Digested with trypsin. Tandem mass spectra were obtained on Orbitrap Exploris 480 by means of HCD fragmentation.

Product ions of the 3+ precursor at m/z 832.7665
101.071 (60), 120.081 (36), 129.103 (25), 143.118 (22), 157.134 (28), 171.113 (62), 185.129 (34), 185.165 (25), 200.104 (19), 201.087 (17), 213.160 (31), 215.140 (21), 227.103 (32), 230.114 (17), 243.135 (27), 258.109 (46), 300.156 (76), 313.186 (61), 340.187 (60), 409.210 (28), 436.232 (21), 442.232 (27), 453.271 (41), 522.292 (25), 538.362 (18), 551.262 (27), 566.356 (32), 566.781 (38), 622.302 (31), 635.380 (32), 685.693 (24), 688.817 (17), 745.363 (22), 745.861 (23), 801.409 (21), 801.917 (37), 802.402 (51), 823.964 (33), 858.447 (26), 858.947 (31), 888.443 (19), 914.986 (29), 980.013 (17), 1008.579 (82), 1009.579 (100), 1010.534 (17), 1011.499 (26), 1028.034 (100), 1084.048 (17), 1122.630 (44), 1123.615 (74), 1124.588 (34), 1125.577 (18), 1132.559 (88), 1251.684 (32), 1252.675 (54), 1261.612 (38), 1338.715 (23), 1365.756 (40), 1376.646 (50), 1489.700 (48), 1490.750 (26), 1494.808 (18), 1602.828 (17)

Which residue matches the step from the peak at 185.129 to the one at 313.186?
Subtraction gives 128.057, which matches the residue mass of glutamine (Q) (128.059).

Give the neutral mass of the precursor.
M = (m/z − 1.00728) × 3 = 2495.278 Da.

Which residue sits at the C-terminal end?
Arginine [R].

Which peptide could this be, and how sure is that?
{"LAQEPELLLLDEPFSHIDNFR": "99%"}

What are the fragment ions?
mz,ion
101.071,immonium Q
120.081,immonium F
157.134,a(2)
185.129,b(2)
313.186,b(3)
340.187,internal PEL
436.232,y(3)
442.232,b(4)
453.271,internal PELL
551.262,y(4)
566.356,internal PELLL
566.781,y(9)²⁺
622.302,y(10)-H2O²⁺
688.817,y(11)²⁺
745.363,y(12)²⁺
745.861,y(12)²⁺ isotope
801.409,y(6)
801.917,y(13)²⁺
858.447,y(14)²⁺
858.947,y(14)²⁺ isotope
888.443,y(7)
914.986,y(15)²⁺
1028.034,y(17)²⁺
1084.048,y(18)-NH3²⁺
1132.559,y(9)
1261.612,y(10)
1376.646,y(11)
1489.700,y(12)
1602.828,y(13)

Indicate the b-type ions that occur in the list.
b2, b3 and b4.